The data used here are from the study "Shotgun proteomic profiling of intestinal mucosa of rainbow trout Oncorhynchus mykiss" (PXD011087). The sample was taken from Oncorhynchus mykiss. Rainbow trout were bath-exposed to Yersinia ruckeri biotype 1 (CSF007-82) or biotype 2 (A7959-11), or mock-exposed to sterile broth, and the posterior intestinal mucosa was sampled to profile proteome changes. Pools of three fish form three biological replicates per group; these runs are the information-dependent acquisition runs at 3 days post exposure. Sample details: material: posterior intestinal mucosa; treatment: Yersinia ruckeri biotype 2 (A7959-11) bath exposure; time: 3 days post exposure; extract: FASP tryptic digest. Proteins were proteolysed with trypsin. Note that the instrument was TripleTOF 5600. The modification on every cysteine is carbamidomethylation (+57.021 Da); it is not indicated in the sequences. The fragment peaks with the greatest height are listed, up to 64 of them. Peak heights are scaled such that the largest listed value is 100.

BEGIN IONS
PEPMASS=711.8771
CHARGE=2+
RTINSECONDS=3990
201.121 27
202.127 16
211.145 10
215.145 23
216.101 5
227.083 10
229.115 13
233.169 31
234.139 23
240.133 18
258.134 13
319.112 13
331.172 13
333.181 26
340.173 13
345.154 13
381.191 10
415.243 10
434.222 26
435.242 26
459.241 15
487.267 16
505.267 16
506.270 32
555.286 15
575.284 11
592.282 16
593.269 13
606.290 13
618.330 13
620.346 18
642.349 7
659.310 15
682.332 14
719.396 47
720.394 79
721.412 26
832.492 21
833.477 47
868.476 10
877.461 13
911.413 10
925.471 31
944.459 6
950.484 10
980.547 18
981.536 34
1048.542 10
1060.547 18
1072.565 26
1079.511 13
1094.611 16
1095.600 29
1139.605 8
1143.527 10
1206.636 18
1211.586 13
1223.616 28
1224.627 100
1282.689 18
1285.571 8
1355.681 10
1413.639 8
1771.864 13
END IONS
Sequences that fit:
1) TVENFITLATGEK, probability 90%
Modifications: none; Calculated monoisotopic mass: 1421.7402 Da; Precursor error: -0.4 ppm; Share of listed intensity explained: 15%; Source protein: Peptidyl-prolyl cis-trans isomerase (ppib, A0A060VUI9); Taxon: Oncorhynchus mykiss; Measured neutral mass: 1421.740 Da
Ions assigned: 201.121 is b2, 333.181 is y3, 434.222 is y4, 505.267 is y5, 719.396 is y7, 832.492 is y8, 1072.565 is b10-H2O